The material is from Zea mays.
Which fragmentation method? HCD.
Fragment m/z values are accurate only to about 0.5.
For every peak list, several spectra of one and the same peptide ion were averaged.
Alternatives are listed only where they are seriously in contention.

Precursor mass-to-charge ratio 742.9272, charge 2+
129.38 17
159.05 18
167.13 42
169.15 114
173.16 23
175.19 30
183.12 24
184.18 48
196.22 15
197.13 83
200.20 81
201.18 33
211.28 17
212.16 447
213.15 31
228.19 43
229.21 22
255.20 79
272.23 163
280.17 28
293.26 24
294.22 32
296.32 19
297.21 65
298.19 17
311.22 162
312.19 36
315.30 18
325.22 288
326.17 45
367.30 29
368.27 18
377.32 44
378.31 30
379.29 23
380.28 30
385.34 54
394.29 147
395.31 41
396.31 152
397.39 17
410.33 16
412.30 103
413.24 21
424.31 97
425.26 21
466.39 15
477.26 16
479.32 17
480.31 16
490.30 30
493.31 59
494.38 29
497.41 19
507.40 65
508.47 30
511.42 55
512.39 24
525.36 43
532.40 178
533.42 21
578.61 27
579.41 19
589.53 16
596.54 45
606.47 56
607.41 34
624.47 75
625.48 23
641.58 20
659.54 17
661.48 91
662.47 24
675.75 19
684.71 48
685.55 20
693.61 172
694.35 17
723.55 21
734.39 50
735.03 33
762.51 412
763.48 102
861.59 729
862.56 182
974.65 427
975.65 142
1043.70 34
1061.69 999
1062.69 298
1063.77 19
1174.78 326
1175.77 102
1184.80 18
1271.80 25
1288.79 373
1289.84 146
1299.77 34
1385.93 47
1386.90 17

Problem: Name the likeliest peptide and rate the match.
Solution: VPNLSIVTEFLPR
Confidence: secure
Also possible: none

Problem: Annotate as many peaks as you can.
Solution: 169.15 -> a2+, 175.19 -> y1+, 197.13 -> b2+, 255.20 -> y2-NH3+, 272.23 -> y2+, 293.26 -> b3-H2O+, 294.22 -> b3-NH3+, 311.22 -> b3+, 367.30 -> y3-H2O+, 385.34 -> y3+, 396.31 -> a4+, 424.31 -> b4+, 425.26 -> b4+ iso1, 493.31 -> b5-H2O+, 511.42 -> b5+, 512.39 -> b5+ iso1, 532.40 -> y4+, 533.42 -> y4+ iso1, 596.54 -> a6+, 606.47 -> b6-H2O+, 624.47 -> b6+, 625.48 -> b6+ iso1, 661.48 -> y5+, 662.47 -> y5+ iso1, 693.61 -> y12++, 723.55 -> b7+, 762.51 -> y6+, 763.48 -> y6+ iso1, 861.59 -> y7+, 862.56 -> y7+ iso1, 974.65 -> y8+, 975.65 -> y8+ iso1, 1043.70 -> y9-H2O+, 1061.69 -> y9+, 1062.69 -> y9+ iso1, 1174.78 -> y10+, 1175.77 -> y10+ iso1, 1271.80 -> y11-NH3+, 1288.79 -> y11+, 1289.84 -> y11+ iso1, 1385.93 -> y12+, 1386.90 -> y12+ iso1

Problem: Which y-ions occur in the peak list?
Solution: y1, y2, y3, y4, y5, y6, y7, y8, y9, y10, y11 and y12.

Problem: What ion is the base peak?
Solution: For m/z 1061.69, the assignment is y9+: the last 9 residues (SIVTEFLPR), charge 1+.

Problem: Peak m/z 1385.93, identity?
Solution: That's y12+ at m/z 1385.93, in other words the last 12 residues (PNLSIVTEFLPR), charge 1+.